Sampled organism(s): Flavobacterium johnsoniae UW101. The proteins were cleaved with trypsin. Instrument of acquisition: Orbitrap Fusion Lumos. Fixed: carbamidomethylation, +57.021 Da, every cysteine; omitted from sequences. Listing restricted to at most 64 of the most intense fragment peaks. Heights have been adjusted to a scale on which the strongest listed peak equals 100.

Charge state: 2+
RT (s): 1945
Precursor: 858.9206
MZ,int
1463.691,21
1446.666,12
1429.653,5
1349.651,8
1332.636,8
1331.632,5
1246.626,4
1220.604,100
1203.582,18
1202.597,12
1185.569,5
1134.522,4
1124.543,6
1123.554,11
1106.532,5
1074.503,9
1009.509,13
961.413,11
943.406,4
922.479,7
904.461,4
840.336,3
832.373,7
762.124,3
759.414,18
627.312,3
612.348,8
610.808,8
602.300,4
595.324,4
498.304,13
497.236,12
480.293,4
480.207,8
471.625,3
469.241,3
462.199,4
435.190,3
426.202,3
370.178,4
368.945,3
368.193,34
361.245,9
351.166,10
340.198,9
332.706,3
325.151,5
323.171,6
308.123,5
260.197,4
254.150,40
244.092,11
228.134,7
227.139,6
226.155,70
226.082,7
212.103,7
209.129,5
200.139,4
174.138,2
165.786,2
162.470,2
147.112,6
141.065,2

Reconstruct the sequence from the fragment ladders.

The precursor at m/z 858.9206 with charge 2+ has a neutral mass of 1715.827 Da.

The y series goes from the C-terminus, and its starting value is water plus a proton (19.018):
y1 147.112: +128.094 = K
y2 260.197: +113.085 = L/I
y3 361.245: +101.048 = T
y4 498.304: +137.059 = H
y5 612.348: +114.044 = N
y6 759.414: +147.066 = F
y7 922.479: +163.065 = Y
y8 1009.509: +87.030 = S
y9 1123.554: +114.045 = N
y10 1220.604: +97.050 = P
y11 1349.651: +129.047 = E
y12 1463.691: +114.040 = N
Delta (MH+ - last y): 253.14 = a mass that would fit P + R

For the b series, read from the N-terminus and start from a proton (1.007):
b1 141.065: +140.058 = N with the terminal +26.02
b2 254.150: +113.085 = L/I
b3 368.193: +114.043 = N
b4 497.236: +129.043 = E

The spectrum matches (+26)-NLNEPNSYFNHTLK, whose calculated mass is 1715.827 Da. The ladders do not distinguish L from I.

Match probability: 85%
Ion assignments: b1 at 141.065, y1 at 147.112, internal-LN-CO at 200.139, internal-PN at 212.103, internal-NE-H2O at 226.082, a2 at 226.155, internal-LN at 228.134, internal-NE at 244.092, b2 at 254.150, y2 at 260.197, a3 at 340.198, b3-NH3 at 351.166, y3 at 361.245, b3 at 368.193, internal-PNSY at 462.199, a4 at 469.241, b4-NH3 at 480.207, y4-H2O at 480.293, b4 at 497.236, y4 at 498.304, y5-NH3 at 595.324, y10++ at 610.808, y5 at 612.348, y6 at 759.414, y7-H2O at 904.461, y7 at 922.479, y8 at 1009.509, y9-NH3 at 1106.532, y9 at 1123.554, y10-H2O at 1202.597, y10-NH3 at 1203.582, y10 at 1220.604, y11-H2O at 1331.632, y11-H2O M+1 at 1332.636, y11 at 1349.651, y12-NH3 at 1446.666, y12 at 1463.691